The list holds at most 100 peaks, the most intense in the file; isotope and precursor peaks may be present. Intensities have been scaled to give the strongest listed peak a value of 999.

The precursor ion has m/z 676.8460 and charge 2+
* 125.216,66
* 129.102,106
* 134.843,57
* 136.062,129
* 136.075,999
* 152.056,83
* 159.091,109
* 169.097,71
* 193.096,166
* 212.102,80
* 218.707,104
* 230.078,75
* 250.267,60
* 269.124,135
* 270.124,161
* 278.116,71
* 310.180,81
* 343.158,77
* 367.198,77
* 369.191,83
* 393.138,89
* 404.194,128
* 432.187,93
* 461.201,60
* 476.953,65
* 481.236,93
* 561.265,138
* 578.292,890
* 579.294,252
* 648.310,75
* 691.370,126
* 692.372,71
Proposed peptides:
1. VGYNDLIPNGYK 0.90
Stretches of unproven order: V1-L6, Y11-K12
Fragment assignments: 310.18 y2 | 367.20 y3 | 481.24 y4 | 578.29 y5 | 691.37 y6 | 561.27 y5-NH3 | 129.10 a2 | 212.10 int PN | 230.08 int ND | 269.12 int PNG | 278.12 int YN | 343.16 int NDL | 393.14 int YND | 432.19 int PNGY | 136.08 imm(Y) | 579.29 y5 isotope | 692.37 y6 isotope

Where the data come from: Organisms in this study: Lodderomyces parapsilosis and Planoprotostelium fungivorum. The study examines how the fungivorous amoeba Protostelium aurantium kills the pathogenic yeast Candida parapsilosis. Intracellular vesicles (cytoplasmic granules) of amoebae fed on C. parapsilosis were isolated, acid-extracted and analysed by proteomics to identify fungolytic vesicular proteins. The sample: material: amoeba trophozoite cytoplasmic granules; medium: 2 mM phosphate buffer with Candida parapsilosis as food; extract: 2% acetic acid extract of membrane pellet, 10 kDa concentrated. Enzyme: trypsin. MS/MS acquired on Q Exactive HF.